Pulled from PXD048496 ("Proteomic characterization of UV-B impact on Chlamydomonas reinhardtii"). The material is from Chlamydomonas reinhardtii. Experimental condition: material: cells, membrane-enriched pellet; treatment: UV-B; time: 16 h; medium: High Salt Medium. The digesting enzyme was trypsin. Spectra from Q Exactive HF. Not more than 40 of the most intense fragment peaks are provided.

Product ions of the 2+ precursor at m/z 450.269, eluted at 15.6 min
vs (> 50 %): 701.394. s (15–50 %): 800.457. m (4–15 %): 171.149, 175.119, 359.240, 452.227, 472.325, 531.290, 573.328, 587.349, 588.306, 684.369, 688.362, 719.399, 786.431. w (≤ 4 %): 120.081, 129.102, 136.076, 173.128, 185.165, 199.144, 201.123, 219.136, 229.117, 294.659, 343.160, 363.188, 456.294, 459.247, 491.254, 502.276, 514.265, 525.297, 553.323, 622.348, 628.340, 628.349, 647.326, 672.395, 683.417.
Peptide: VVNDIIAR, probability 0.99
Modified residues: none
Share of listed intensity explained: 62%
Cleavages seen: 6 of 7
From protein: NADH:ubiquinone oxidoreductase 24 kD subunit (CHLRE_10g450400v5, Q6V9B3)
Location: 72-79
Taxon: Chlamydomonas reinhardtii
Order not shown by the fragments: I6-A7
Identified fragments:
175.119,y(1)
359.240,y(3)
472.325,y(4)
587.349,y(5)
701.394,y(6)
800.457,y(7)
199.144,b(2)
684.369,y(6)-NH3
171.149,a(2)
201.123,internal DI-CO
229.117,internal DI
343.160,internal NDI